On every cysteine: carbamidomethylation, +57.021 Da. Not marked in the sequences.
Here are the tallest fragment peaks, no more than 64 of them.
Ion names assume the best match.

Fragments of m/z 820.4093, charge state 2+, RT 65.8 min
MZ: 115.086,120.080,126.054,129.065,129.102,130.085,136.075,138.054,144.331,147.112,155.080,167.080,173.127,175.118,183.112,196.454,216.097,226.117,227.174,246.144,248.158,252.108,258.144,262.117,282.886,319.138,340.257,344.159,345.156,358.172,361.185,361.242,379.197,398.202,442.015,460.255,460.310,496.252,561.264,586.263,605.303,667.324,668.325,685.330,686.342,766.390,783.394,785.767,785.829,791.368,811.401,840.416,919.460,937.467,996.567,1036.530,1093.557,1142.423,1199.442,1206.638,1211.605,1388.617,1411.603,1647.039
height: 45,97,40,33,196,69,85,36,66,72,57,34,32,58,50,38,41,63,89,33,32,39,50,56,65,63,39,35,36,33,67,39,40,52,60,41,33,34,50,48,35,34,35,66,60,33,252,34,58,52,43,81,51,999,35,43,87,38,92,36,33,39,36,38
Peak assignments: 937.467 is y(10); 783.394 is y(8); 129.102 is y(1)-H2O; 1093.557 is y(12); 840.416 is y(9); 147.112 is y(1); 130.085 is y(1)-NH3; 685.330 is b(8)-H2O; 226.117 is internal-PGA; 686.342 is y(7); 155.080 is internal-PG; 262.117 is a(3); 919.460 is y(10)-H2O; 258.144 is y(2)-H2O; 586.263 is b(7)-H2O; 1036.530 is y(11); 811.401 is parent-H2O^2; 1206.638 is y(13); 668.325 is y(7)-H2O; 129.065 is internal-GA
Ranked matches:
* GMTGSIGVPGPPGAQGEK 0.90
PTMs: none | Elemental formula: C69H114N20O24S | Theoretical neutral mass: 1638.8036 Da | Backbone bonds with an ion: 8 of 17 | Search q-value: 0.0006 | Measured neutral mass: 1638.804 Da

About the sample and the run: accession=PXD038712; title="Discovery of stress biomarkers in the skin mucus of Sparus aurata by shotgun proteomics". The sample was prepared from Sparus aurata. Sample conditions: material: skin mucus; treatment: hypoxia. The protease used was trypsin. Spectra were acquired on Q Exactive.